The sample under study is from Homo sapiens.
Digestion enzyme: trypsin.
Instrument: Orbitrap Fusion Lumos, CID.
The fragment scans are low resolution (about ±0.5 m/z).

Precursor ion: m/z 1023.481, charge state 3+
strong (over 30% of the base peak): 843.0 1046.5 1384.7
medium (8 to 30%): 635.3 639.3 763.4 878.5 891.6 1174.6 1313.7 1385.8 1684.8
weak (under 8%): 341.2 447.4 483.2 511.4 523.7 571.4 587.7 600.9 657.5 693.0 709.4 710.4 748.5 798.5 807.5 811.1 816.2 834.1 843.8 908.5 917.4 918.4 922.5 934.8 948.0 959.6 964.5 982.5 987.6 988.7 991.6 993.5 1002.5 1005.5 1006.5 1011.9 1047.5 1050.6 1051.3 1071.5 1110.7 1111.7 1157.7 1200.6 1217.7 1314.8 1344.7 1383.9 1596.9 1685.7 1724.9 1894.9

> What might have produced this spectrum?
[TMT6plex]-VQQYC[Carbamidomethyl]YELAPDQGLQPADQPTDM[Oxidation]R, almost certain

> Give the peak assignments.
635.3 y5, 748.5 b4, 763.4 y6, 834.1 y15-H2O++, 843.0 y15++, 878.5 y7 or y16++, 891.6 b13++, 908.5 b5, 948.0 b14++, 1046.5 y9, 1047.5 y9 isotope, 1071.5 b6, 1174.6 y10, 1200.6 b7, 1217.7 b19++, 1313.7 b8, 1314.8 b8 isotope, 1344.7 y12, 1384.7 b9, 1385.8 b9 isotope, 1596.9 b11, 1684.8 y15, 1685.7 y15 isotope, 1724.9 b12, 1894.9 b14

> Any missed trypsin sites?
None.

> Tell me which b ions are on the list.
b4, b5, b6, b7, b8, b9, b11, b12, b13, b14 and b19.

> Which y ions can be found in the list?
y5, y6, y9, y10, y12 and y15.